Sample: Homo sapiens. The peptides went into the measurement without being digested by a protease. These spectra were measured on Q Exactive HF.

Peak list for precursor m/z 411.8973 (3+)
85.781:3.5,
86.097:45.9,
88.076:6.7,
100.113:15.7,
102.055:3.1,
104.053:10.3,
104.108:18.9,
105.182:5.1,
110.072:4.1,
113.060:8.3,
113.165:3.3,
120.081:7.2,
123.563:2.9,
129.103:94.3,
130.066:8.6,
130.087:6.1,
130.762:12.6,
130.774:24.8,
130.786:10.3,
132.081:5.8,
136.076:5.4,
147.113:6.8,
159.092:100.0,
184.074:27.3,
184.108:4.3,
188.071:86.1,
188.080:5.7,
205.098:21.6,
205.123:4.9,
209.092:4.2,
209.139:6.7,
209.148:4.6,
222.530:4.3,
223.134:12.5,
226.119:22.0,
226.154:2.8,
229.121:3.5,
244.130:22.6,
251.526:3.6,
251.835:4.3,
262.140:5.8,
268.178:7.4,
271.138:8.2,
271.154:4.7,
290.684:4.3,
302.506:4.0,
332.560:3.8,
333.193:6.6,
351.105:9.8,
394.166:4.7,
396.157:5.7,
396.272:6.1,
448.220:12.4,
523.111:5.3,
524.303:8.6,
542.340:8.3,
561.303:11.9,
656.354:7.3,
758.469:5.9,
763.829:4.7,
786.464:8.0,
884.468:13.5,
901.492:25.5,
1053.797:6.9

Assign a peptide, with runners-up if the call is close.
KRKEMIDKW
Confidence in the match: almost certain, 99%
Alternatives: none

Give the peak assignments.
Imm-L/I (86.10), Imm-E (102.06), Imm-M (104.05), Imm-W (159.09), y1+ (205.10), b2-NH3+ (268.18), y2+ (333.19), b3-NH3+ (396.27), y3+ (448.22), b4+ (542.34), y4+ (561.30), b5-NH3+ (656.35), a6+ (758.47), b6+ (786.46), b7-NH3+ (884.47), b7+ (901.49)

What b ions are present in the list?
b4, b6 and b7.

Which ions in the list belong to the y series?
y1, y2, y3 and y4.

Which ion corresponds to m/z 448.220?
The signal at m/z 448.220 is annotated y3+: the last 3 residues (DKW), charge 1+.